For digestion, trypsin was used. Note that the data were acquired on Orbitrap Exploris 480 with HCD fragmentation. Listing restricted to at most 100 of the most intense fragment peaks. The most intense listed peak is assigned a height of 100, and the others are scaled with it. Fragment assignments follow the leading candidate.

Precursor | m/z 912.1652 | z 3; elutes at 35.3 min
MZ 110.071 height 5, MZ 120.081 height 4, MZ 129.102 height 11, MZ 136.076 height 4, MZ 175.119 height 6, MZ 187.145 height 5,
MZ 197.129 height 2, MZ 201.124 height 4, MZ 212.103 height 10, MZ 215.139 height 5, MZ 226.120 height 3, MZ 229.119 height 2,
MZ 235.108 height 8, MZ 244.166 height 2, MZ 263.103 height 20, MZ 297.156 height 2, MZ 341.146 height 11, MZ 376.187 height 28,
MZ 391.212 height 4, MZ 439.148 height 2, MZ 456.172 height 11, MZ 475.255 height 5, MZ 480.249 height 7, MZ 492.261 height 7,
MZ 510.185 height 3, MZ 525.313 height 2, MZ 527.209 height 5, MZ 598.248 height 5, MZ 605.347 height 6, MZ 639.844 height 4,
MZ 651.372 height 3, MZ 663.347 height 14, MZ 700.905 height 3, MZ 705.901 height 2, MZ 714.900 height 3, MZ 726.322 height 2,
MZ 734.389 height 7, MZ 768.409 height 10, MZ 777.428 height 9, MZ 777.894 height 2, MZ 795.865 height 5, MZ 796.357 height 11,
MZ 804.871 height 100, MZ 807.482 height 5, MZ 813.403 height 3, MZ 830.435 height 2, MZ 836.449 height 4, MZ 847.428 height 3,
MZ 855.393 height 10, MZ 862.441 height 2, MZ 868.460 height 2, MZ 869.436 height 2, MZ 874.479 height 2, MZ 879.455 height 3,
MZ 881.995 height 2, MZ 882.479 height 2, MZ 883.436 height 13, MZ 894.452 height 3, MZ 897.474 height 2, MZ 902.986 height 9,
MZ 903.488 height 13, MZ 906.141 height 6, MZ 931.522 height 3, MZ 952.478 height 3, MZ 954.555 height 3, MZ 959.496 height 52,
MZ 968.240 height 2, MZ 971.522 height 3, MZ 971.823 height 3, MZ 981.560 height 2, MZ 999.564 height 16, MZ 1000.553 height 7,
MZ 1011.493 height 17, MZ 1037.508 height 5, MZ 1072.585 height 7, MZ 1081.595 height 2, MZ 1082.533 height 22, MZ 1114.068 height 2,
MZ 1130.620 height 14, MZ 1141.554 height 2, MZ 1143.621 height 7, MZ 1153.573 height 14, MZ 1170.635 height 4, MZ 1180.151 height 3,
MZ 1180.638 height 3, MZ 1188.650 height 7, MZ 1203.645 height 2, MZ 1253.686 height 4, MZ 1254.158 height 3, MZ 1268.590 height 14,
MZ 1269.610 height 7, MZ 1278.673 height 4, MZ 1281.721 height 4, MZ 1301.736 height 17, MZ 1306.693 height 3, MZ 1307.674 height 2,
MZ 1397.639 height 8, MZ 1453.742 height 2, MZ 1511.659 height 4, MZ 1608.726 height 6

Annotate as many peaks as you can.
663.347: y5, 734.389: y6 +A, 862.441: y7 +Q, 959.496: y8 +P, 480.249: y8++, 1072.585: y9 +L, 1143.621: y10 +A, 1306.693: y11 +Y, 1453.742: y12 +F, 868.460: y15++ +PGK, 1130.620: y20++, 1180.151: y21++ +V, 263.103: b2 +DF, 376.187: b3 +L, 475.255: b4 +V, 999.564: b9, 1281.721: b12 +PGK, 714.900: b13++ +F, 129.102: y1-H2O, 1301.736: y23-NH3++, 981.560: b9-H2O, 705.901: b13-H2O++, 235.108: a2, 906.141: prec-H2O+++, 226.120: internal APG, 297.156: internal PQA, 525.313: internal PSRLA, 120.081: Imm-F, 136.076: Imm-Y

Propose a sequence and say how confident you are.
1) DFLVPSRLAPGKFYALPQAPQQYK: 99%
Looks chimeric with: ITPNEDAAQDYLTCLR/2 at m/z 911.94, with 175.119: y1, 215.139: b2, 391.212: y3, 492.261: y4, 605.347: y5, 768.409: y6, 883.436: y7, 1011.493: y8, 1082.533: y9, 1153.573: y10, 1268.590: y11, 1397.639: y12, 1608.726: y14